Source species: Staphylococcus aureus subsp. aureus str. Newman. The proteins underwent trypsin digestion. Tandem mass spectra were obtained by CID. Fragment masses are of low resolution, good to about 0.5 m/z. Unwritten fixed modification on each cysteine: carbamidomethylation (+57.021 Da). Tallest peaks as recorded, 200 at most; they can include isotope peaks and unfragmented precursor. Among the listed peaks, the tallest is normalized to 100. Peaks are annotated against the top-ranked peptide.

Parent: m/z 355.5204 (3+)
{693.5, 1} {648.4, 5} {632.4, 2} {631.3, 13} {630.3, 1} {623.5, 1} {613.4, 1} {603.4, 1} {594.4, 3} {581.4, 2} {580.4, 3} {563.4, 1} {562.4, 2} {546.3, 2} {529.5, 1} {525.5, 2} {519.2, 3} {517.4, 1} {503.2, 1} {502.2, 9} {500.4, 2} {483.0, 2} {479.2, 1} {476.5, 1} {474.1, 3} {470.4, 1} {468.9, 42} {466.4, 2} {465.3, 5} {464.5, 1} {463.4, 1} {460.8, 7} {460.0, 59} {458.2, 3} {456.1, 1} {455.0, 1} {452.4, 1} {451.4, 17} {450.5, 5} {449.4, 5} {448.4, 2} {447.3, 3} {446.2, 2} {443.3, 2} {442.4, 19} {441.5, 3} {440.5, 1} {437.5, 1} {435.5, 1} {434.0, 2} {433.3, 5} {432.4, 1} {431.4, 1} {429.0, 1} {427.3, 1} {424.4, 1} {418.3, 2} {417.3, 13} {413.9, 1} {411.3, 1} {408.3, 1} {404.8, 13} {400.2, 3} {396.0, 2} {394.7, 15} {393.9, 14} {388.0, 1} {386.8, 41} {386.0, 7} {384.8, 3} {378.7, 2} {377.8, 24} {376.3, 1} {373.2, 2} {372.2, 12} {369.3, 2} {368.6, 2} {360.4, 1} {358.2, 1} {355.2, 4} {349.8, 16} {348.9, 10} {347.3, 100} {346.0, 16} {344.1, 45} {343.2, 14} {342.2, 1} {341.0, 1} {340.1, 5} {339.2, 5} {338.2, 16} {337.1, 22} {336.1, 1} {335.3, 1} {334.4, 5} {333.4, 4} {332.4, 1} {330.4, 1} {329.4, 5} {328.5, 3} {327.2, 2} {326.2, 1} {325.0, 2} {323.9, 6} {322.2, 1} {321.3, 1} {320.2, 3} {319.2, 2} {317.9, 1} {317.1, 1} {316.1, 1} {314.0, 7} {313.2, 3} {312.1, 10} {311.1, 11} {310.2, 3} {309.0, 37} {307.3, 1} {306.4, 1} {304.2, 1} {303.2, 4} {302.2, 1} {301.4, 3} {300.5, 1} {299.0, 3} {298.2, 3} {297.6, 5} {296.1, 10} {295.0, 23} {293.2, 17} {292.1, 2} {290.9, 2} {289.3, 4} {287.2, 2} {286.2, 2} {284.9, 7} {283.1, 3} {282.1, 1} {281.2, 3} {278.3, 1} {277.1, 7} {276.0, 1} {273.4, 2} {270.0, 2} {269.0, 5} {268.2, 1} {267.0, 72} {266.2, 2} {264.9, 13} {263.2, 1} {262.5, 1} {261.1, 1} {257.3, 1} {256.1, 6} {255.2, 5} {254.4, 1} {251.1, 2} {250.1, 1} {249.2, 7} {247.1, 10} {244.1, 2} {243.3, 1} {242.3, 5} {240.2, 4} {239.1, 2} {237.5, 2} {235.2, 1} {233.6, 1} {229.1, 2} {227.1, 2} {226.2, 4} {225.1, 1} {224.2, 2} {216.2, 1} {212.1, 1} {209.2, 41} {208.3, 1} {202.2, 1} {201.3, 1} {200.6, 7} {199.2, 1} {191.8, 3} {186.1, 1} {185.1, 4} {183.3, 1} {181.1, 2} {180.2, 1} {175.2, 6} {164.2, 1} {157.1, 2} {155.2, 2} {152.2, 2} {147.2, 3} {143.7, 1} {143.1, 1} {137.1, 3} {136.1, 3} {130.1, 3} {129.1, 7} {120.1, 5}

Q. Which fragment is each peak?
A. [(175.2, "y1 +R"), (303.2, "y2 +K"), (417.3, "y3 +N"), (209.2, "y3++"), (546.3, "y4 +E"), (347.3, "y5++ +F"), (404.8, "y6++ +D"), (468.9, "y7++ +Q"), (372.2, "b3 +KQD"), (519.2, "b4 +F"), (344.1, "a3"), (349.8, "prec-H2O+++"), (120.1, "F immonium"), (373.2, "b3 isotope"), (418.3, "y3 isotope")]

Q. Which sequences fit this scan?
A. KQDFENKR 0.99

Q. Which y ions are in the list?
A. y1, y2, y3, y4, y5, y6 and y7.